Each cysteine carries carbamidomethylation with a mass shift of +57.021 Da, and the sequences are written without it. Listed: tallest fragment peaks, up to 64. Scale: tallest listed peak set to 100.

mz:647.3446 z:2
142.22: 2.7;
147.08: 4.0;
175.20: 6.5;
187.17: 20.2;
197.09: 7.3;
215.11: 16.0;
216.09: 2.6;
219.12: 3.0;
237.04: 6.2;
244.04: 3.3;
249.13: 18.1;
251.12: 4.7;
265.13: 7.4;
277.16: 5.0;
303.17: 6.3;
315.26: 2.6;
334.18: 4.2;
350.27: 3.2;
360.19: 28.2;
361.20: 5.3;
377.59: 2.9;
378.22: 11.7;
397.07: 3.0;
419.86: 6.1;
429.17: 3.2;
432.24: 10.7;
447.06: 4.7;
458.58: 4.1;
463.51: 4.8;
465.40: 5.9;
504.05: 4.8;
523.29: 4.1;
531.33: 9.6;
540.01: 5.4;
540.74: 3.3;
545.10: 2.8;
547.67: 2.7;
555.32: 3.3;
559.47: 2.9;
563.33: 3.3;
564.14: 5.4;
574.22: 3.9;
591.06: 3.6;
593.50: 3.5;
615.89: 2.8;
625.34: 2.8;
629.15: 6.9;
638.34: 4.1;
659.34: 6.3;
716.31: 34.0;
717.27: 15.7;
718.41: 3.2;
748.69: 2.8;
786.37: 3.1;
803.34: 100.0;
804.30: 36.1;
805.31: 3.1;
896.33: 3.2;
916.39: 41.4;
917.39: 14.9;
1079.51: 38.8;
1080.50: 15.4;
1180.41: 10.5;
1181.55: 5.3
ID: ITYLSGNIEQR - high
PTMs: none | Formula: C56H92N16O19 | Precursor error: +1.7 ppm | Matched intensity: 72% | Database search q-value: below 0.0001 | Protein: CoA-substrate-specific enzyme activase (HMPREF0389_01193, D6GSV6) | Observed mass: 1292.675 Da | Order taken from the database: N7-I8
Fragment annotation:
y1	175.20
y2	303.17
y3	432.24
y5	659.34
y6	716.31
y7	803.34
y8	916.39
y9	1079.51
y10	1180.41
b2	215.11
b3	378.22
y7-NH3	786.37
y9-H2O^2	531.33
b2-H2O	197.09
b3-H2O	360.19
a2	187.17
a3	350.27
prec-H2O^2	638.34
b3-H2O M+1	361.20
y6 M+1	717.27
y7 M+1	804.30
y8 M+1	917.39
y9 M+1	1080.50
y10 M+1	1181.55

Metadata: The biological source of the sample is Filifactor alocis. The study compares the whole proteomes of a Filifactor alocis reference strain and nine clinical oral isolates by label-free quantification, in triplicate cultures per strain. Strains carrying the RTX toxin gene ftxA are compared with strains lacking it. Recorded for this sample: material: cells; medium: fastidious anaerobe agar; time: 3 days; extract: tryptic digest (PreOmics iST). Digestion protease: trypsin. These are HCD spectra acquired on Orbitrap Fusion. The fragment scans are low resolution (about ±0.5 m/z).